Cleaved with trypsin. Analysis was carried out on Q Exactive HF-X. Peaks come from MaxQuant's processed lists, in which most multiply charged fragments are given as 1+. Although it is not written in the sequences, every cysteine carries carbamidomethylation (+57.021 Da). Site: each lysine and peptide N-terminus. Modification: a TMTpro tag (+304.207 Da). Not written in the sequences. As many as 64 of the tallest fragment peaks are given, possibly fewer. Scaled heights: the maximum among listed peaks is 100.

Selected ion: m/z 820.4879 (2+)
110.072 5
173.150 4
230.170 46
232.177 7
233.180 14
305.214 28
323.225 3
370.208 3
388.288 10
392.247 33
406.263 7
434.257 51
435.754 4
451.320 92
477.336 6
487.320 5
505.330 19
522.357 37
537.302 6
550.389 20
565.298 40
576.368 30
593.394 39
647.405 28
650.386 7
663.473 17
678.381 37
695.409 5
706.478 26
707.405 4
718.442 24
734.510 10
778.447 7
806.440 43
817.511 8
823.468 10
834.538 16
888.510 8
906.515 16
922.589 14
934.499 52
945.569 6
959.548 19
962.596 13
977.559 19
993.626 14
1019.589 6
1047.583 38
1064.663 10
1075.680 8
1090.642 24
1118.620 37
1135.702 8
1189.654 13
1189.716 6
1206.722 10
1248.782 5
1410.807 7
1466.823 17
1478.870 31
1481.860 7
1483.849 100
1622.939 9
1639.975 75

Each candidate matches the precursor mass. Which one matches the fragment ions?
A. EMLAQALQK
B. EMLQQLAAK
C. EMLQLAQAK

Answer: B

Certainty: 99%
Peak annotations: 305.214 is cleaved tag; 370.208 is int. LQQ; 406.263 is a1; 434.257 is b1; 451.320 is y1; 505.330 is y2-NH3; 522.357 is y2; 537.302 is a2; 565.298 is b2; 576.368 is y3-NH3; 593.394 is y3; 650.386 is a3; 678.381 is b3; 706.478 is y4; 778.447 is a4; 806.440 is b4; 817.511 is y5-NH3; 834.538 is y5; 934.499 is b5; 945.569 is y6-NH3; 962.596 is y6; 1019.589 is a6; 1047.583 is b6; 1075.680 is y7; 1118.620 is b7; 1189.654 is b8; 1206.722 is y8; 1639.975 is precursor